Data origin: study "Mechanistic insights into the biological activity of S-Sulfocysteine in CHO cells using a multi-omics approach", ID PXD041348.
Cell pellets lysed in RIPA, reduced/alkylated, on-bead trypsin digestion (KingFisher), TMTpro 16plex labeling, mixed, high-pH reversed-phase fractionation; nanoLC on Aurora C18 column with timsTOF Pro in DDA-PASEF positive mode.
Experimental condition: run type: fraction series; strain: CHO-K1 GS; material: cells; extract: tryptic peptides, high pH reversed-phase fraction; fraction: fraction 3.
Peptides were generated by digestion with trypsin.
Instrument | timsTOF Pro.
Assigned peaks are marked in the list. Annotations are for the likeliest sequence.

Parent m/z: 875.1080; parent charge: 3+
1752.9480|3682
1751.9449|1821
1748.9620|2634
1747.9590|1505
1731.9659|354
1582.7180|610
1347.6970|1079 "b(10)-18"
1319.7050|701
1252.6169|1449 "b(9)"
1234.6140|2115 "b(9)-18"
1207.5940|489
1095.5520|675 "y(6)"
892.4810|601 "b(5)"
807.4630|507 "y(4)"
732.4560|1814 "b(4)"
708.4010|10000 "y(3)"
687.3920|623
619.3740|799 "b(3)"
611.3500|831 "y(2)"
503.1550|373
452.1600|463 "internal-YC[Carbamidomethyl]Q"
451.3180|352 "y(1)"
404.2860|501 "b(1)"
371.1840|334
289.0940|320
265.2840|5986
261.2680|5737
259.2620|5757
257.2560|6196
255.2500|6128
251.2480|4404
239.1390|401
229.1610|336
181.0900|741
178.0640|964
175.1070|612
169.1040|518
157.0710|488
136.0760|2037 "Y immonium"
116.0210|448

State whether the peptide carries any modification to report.
Yes, record a TMTpro tag on the N-terminus, carbamidomethylation on C5, carbamidomethylation on C12, carbamidomethylation on C16 and a TMTpro tag on K17.

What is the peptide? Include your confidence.
* [TMTpro]-VTNIC[Carbamidomethyl]SDGTLYC[Carbamidomethyl]QVPC[Carbamidomethyl]K[TMTpro], 99%

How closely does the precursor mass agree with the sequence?
Compared with the calculated m/z (875.1106), the error amounts to -3.0 ppm.